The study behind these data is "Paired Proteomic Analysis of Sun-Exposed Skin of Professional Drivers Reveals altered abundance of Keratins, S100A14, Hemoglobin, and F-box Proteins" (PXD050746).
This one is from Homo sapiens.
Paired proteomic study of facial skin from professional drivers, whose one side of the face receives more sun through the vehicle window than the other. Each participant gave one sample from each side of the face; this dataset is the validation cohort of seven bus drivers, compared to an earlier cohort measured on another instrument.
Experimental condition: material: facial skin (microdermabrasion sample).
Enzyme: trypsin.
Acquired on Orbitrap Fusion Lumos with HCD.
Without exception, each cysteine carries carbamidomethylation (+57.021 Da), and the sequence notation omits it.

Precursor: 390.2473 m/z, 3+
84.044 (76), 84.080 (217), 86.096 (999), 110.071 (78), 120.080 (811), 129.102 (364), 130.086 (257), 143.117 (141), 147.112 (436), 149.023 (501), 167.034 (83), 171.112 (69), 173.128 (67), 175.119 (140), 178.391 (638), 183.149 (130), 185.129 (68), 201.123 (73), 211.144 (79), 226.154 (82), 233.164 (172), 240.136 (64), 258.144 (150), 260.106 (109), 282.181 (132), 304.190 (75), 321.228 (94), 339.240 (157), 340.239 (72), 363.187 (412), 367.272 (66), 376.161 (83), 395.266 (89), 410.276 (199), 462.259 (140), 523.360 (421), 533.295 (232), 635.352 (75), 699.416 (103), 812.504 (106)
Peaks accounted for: [(147.112, "y1 +K"), (363.187, "y3 +SE"), (462.259, "y4 +V"), (533.295, "y5 +A"), (226.154, "b2 +KP"), (339.240, "b3 +I"), (410.276, "b4 +A"), (523.360, "b5 +L"), (129.102, "y1-H2O"), (130.086, "y1-NH3"), (258.144, "y2-H2O"), (321.228, "b3-H2O"), (395.266, "b8-NH3 2+"), (143.117, "internal-AV-CO"), (171.112, "internal-AV"), (183.149, "internal-PI-CO"), (185.129, "internal-IA"), (211.144, "internal-PI"), (282.181, "internal-PIA"), (84.044, "E-H2O immonium"), (84.080, "K-NH3 immonium"), (86.096, "L/I immonium")]
Ranking:
* KPIALIAVSEK: 0.99
Molecular formula: C54H97N13O15
Monoisotopic mass: 1167.7227 Da
Mass error: -2.3 ppm
Intensity explained: 60%
Bond coverage: 8 of 10
Protein: N-fatty-acyl-amino acid synthase/hydrolase PM20D1 (PM20D1, Q6GTS8)
Protein positions: 232-242
Species: Homo sapiens
Measured neutral mass: 1167.720 Da